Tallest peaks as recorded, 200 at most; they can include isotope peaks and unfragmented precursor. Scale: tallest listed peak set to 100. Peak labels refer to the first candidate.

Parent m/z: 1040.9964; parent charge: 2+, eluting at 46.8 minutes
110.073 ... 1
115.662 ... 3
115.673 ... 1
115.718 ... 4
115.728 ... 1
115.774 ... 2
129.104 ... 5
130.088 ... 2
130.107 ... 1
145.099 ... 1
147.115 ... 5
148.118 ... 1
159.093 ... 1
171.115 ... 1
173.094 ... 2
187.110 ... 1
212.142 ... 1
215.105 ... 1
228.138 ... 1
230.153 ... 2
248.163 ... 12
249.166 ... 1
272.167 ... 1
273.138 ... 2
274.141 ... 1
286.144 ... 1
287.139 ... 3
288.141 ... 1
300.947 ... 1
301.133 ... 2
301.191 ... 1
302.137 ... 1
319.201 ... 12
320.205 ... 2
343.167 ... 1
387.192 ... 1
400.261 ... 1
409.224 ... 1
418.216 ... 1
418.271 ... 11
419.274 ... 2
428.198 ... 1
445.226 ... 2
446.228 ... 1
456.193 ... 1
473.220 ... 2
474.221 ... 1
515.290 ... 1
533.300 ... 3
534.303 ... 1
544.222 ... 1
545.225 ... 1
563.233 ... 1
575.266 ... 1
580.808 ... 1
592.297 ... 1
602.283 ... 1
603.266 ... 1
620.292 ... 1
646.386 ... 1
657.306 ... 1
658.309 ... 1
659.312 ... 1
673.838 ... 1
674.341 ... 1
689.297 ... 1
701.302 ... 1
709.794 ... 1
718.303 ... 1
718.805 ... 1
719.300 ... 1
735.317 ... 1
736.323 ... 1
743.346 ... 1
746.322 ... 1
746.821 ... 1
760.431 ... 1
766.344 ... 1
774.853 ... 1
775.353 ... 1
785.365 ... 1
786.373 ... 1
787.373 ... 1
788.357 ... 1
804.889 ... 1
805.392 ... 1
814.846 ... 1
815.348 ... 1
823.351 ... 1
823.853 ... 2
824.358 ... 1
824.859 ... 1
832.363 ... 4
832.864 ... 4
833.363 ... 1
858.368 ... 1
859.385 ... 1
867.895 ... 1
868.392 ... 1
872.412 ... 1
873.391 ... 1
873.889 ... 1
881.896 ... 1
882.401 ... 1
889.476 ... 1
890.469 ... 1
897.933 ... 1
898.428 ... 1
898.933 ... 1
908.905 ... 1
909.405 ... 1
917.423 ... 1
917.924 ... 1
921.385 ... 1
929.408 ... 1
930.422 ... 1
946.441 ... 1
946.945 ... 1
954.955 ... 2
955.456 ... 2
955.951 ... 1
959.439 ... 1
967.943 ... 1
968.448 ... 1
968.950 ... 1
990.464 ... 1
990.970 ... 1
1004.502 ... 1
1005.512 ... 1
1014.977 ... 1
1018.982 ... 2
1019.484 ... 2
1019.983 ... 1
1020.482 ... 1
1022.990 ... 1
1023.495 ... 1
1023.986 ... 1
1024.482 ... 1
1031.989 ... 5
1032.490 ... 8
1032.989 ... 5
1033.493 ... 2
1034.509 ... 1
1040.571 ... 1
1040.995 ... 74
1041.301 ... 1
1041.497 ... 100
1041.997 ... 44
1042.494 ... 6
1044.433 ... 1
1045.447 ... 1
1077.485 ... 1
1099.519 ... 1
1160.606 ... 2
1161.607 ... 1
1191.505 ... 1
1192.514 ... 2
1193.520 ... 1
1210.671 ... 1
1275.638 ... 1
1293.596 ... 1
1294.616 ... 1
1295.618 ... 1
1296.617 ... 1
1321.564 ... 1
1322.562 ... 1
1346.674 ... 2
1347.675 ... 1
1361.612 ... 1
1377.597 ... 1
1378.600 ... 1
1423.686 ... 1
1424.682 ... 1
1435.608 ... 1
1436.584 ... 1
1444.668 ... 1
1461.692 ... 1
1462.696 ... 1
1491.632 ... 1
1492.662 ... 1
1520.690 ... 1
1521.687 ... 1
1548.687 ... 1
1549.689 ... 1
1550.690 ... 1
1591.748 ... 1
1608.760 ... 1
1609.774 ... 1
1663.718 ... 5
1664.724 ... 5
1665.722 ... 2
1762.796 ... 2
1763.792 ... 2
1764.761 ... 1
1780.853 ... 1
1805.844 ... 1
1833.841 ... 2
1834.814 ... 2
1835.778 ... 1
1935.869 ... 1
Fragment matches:
1041.497,precursor(2+) isotope
1040.995,precursor(2+)
1041.997,precursor(2+) 2nd isotope
248.163,y2
319.201,y3
418.271,y4
1032.490,precursor-17(2+)
1042.494,precursor(2+) 3rd isotope
1663.718,b14
147.115,y1
1664.724,b14 isotope
1031.989,precursor-18(2+)
129.104,y1-18
1032.989,precursor-17(2+) isotope
832.864,b14(2+) isotope
832.363,b14(2+)
287.139,b3
533.300,y5
230.153,y2-18
1762.796,b15
1763.792,b15 isotope
130.088,y1-17
473.220,b4
173.094,b2
1160.606,y10
445.226,a4
1833.841,b16
1192.514,b10
955.456,y16(2+) isotope
419.274,y4 isotope
1346.674,y12
823.853,b14-17(2+)
1033.493,precursor-17(2+) 2nd isotope
1665.722,b14 2nd isotope
954.955,y16(2+)
320.205,y3 isotope
718.303,b12(2+)
889.476,y8
1548.687,b13
833.363,b14(2+) 2nd isotope
1321.564,b11
145.099,a2
1549.689,b13 isotope
1347.675,y12 isotope
760.431,y7
673.838,y12(2+)
249.166,y2 isotope
1193.520,b10 isotope
674.341,y12(2+) isotope
1461.692,y13
824.358,b14-17(2+) isotope
735.317,b6
897.933,y15(2+)
882.401,b15(2+) isotope
898.428,y15(2+) isotope
1161.607,y10 isotope
1608.760,y14
301.191,y3-18
159.093,imm. W
1435.608,b12
873.391,b15-17(2+)
534.303,y5 isotope
921.385,b8
620.292,b5
955.951,y16(2+) 2nd isotope
1322.562,b11 isotope
646.386,y6
908.905,b16-17(2+)
474.221,b4 isotope
1077.485,b9
881.896,b15(2+)
774.853,b13(2+)
400.261,y4-18
873.889,b15-17(2+) isotope
1462.696,y13 isotope
718.805,b12(2+) isotope
1609.774,y14 isotope
917.924,b16(2+) isotope
909.405,b16-17(2+) isotope
823.351,b14-18(2+)
603.266,b5-17
215.105,int. DV
1591.748,y14-17
788.357,b7-18
580.808,y10(2+)
775.353,b13(2+) isotope
805.392,y14(2+) isotope
456.193,b4-17
990.970,y17(2+) isotope
343.167,int. NLD
967.943,b17(2+)
1444.668,y13-17
592.297,a5
946.441,y16-17(2+)
288.141,b3 isotope
1520.690,a13
1005.512,y9 isotope
766.344,b13-17(2+)
946.945,y16-17(2+) isotope
387.192,int. DVAT
1550.690,b13 2nd isotope
446.228,a4 isotope
286.144,int. DVA
563.233,int. NWFD
824.859,b14-17(2+) 2nd isotope
1521.687,a13 isotope
602.283,b5-18
917.423,b16(2+)
515.290,y5-18
1275.638,y11
1004.502,y9
898.933,y15(2+) 2nd isotope
804.889,y14(2+)
736.323,b6 isotope
228.138,int. NL
959.439,b17-17(2+)
130.107,y1-18 isotope
171.115,int. VA
709.794,b12-17(2+)
719.300,b12(2+) 2nd isotope
148.118,y1 isotope
187.110,int. DV-28
990.464,y17(2+)
Top hit: TANWFDADRDENLDVATK [firm]
Modified residues: none | Matched intensity: 88% | Bond coverage: 17 of 17 | Organism: Leuconostoc gasicomitatum | Measured neutral mass: 2079.978 Da | Residues the ladder does not order: none
Likely interfering peptide: HYNEIQPVELTDDDFSR (2+), giving b2 301.133, y3 409.224, b4 544.222, b5 657.306, b6 785.365, y8 968.448

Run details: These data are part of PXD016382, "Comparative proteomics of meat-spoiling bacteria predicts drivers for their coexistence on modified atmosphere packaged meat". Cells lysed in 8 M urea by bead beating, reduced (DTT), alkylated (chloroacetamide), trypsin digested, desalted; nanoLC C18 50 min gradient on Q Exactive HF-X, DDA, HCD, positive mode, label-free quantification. The enzyme used for digestion was trypsin. How were the spectra acquired? On Q Exactive HF-X, using HCD.